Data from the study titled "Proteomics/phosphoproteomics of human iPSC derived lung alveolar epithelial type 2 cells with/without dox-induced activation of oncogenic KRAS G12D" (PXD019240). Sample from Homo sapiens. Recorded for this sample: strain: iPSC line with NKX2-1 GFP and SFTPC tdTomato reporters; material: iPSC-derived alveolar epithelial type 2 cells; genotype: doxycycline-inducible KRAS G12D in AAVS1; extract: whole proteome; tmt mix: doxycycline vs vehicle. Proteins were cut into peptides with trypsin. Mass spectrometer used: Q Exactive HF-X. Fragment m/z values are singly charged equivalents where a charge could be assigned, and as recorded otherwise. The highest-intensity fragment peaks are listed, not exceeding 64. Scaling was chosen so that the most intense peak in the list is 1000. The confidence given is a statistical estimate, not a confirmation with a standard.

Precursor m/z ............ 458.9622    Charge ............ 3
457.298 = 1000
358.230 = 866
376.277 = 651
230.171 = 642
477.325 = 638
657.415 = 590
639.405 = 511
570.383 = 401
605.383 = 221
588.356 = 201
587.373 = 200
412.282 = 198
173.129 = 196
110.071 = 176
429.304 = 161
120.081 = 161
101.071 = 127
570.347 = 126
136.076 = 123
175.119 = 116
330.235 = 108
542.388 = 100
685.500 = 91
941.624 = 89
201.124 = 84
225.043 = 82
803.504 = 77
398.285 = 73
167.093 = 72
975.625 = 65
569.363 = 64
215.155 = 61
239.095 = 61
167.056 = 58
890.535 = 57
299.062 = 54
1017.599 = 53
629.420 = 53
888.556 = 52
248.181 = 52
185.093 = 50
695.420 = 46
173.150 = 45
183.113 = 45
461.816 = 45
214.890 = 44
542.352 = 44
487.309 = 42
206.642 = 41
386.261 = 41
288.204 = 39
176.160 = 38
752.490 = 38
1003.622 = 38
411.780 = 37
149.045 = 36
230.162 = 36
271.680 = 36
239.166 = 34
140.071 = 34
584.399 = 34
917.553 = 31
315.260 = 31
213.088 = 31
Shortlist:
- (tmt)-QVISLQTK(tmt), 99%
Formula: C56[13C]8H113N13[15N]2O17; Calculated mass: 1373.8648 Da; Cleavages seen: 7 of 7; Measured neutral mass: 1373.865 Da; Order not fixed by the main ion series: none
Peaks accounted for: 101.07 -> imm Q, 173.13 -> internal IS-28, 183.11 -> internal IS-18, 201.12 -> internal IS, 230.16 -> y2-18^2+, 230.17 -> cleaved tag, 239.17 -> y2^2+, 330.24 -> a1, 358.23 -> b1, 376.28 -> y1, 429.30 -> a2, 457.30 -> b2, 477.33 -> y2, 542.39 -> a3, 570.38 -> b3, 587.37 -> y3-18, 588.36 -> y3-17, 605.38 -> y3, 629.42 -> a4, 639.41 -> b4-18, 657.42 -> b4, 752.49 -> b5-18